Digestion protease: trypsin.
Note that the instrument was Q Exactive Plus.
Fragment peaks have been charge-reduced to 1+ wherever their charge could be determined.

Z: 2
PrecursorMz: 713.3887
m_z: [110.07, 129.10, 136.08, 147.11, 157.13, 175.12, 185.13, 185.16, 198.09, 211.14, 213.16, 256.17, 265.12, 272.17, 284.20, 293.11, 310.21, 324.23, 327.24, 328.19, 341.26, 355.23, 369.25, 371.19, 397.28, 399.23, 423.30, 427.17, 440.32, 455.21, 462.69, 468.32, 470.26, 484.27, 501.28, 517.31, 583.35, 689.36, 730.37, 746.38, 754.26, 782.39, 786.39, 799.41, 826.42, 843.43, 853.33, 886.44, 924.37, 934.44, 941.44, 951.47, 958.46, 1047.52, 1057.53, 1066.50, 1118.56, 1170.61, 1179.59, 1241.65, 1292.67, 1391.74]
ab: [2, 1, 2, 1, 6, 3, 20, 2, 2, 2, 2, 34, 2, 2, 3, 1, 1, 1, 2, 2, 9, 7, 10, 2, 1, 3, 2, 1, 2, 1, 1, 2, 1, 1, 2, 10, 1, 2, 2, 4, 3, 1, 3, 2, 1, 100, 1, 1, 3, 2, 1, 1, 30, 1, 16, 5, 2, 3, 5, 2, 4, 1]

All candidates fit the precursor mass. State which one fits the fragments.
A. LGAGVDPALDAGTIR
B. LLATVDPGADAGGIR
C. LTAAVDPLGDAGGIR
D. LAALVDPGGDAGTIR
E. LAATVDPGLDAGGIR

D. Per candidate, the matched b and y ions number 2 for A, 1 for B, 1 for C, 14 for D and 5 for E.

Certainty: 0.99
Annotation: 157.13 = a2 | 175.12 = y1 | 185.13 = b2 | 185.16 = int LV-CO | 213.16 = int LV | 256.17 = b3 | 284.20 = int ALV | 328.19 = int LVD | 341.26 = a4 | 355.23 = int AALV | 369.25 = b4 | 399.23 = int ALVD | 440.32 = a5 | 468.32 = b5 | 517.31 = y5 | 583.35 = b6 | 689.36 = y7 | 746.38 = y8 | 843.43 = y9 | 941.44 = y10-NH3 | 958.46 = y10 | 1057.53 = y11 | 1170.61 = y12 | 1241.65 = y13